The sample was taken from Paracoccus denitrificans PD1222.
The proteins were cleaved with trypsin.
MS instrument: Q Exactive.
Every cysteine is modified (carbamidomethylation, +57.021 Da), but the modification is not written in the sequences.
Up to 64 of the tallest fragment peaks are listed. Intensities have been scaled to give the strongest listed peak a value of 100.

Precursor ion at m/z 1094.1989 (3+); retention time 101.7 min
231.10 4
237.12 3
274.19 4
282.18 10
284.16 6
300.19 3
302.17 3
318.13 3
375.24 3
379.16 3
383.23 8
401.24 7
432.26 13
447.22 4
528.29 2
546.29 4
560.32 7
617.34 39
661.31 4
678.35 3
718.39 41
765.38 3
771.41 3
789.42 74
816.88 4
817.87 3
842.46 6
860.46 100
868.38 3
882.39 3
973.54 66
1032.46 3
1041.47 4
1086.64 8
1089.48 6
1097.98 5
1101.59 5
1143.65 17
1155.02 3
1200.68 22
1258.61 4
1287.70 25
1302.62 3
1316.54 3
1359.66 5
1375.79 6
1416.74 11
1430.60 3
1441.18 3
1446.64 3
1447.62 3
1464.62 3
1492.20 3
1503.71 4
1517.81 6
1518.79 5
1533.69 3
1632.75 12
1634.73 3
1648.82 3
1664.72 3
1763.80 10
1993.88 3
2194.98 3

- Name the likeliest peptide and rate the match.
  1. VSLTYNSPIEHDFEMTESGGLLAATGQGTVR	99%

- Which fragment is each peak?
    860.46 y9
  789.42 y8
  973.54 y10
  718.39 y7
  617.34 y6
  1287.70 y14
  1200.68 y13
  1143.65 y12
  432.26 y4
  1632.75 b14
  1416.74 y15
  1763.80 b15
  282.18 b3-H2O
  1086.64 y11
  383.23 b4-H2O
  560.32 y5
  401.24 b4
  1517.81 y16
  1089.48 b20-NH3 2+
  842.46 y9-H2O
  284.16 internal SLT-H2O
  1097.98 b20 2+
  274.19 y2
  1258.61 y24 2+
  231.10 internal TE
  546.29 b5-H2O
  816.88 b14 2+
  1503.71 b13
  318.13 internal TES
  375.24 y3
  1993.88 b17
  379.16 internal TYN
  882.39 b15 2+
  771.41 y8-H2O
  1648.82 y17
  765.38 b7
  302.17 internal SLT
  2194.98 b20
  1032.46 b18-NH3 2+
  300.19 b3
  678.35 b6

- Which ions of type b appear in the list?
  b3, b4, b6, b7, b13, b14, b15, b17 and b20.

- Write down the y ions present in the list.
  y2, y3, y4, y5, y6, y7, y8, y9, y10, y11, y12, y13, y14, y15, y16, y17 and y24.

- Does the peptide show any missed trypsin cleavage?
  No missed cleavages.

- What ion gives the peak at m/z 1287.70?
  The ion at m/z 1287.70 is y14, corresponding to the last 14 residues (SGGLLAATGQGTVR), charge 1+.